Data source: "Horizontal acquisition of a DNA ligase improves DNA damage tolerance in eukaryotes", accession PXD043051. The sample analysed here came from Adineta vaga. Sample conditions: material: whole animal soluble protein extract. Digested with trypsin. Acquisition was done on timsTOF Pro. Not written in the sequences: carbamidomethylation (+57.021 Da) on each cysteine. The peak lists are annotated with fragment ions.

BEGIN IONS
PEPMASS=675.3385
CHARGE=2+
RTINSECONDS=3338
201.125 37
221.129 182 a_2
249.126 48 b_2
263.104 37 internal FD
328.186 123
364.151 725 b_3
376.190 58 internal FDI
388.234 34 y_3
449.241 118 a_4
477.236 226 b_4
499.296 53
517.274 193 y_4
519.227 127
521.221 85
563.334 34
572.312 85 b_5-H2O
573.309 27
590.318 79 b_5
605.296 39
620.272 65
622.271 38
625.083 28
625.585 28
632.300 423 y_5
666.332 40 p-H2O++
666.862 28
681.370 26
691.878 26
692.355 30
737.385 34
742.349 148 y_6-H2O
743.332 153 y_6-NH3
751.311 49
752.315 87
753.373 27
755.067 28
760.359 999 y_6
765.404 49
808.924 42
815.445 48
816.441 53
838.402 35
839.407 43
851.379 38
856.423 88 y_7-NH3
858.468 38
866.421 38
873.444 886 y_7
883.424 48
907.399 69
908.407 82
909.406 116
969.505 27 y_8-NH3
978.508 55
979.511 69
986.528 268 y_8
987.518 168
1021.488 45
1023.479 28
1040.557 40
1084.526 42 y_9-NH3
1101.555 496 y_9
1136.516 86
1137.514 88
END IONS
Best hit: TFDILQDENVR
Estimated probability: 99%
Other contenders: none
Chemical formula: C58H92N16O21
Calculated mass: 1348.6623 Da
Neutral mass: 1348.662 Da